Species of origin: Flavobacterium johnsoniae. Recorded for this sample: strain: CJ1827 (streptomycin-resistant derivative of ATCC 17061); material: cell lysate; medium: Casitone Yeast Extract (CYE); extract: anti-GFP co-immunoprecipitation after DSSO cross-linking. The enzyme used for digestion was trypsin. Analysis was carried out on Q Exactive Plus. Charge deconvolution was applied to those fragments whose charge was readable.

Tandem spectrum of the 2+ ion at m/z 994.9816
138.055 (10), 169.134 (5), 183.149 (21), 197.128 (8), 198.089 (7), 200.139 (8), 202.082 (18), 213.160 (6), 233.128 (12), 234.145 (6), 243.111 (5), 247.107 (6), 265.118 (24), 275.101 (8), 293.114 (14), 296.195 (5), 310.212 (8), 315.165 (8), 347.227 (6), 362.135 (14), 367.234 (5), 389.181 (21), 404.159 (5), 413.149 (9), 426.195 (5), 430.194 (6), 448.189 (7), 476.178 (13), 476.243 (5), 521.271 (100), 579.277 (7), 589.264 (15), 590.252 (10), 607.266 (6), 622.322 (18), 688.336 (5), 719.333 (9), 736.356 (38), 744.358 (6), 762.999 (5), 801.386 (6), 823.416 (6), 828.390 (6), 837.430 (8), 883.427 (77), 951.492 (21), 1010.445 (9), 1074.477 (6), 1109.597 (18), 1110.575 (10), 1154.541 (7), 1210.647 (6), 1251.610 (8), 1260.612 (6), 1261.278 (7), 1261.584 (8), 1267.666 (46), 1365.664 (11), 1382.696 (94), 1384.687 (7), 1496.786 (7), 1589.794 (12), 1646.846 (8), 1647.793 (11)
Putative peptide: EYSNIDGTIIFNTPNYK (secure)
Mods: none; Chemical formula: C90H133N21O30; Calculated monoisotopic mass: 1987.9527 Da; Error: -2.0 ppm; Matched intensity: 62%; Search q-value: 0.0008; Species: Flavobacterium johnsoniae; Measured neutral mass: 1987.949 Da; Stretches of unproven order: E1-Y2, S3-I5, P14-K17
Fragment matches:
  202.08 int SN
  265.12 a2
  275.10 b2-H2O
  293.11 b2
  315.17 int SNI
  362.14 b3-H2O
  430.19 int SNID
  476.18 b4-H2O
  521.27 y4
  579.28 a5
  589.26 b5-H2O
  590.25 b5-NH3
  607.27 b5
  622.32 y5
  719.33 y6-NH3
  736.36 y6
  883.43 y7
  1109.60 y9
  1210.65 y10
  1267.67 y11
  1365.66 y12-NH3
  1382.70 y12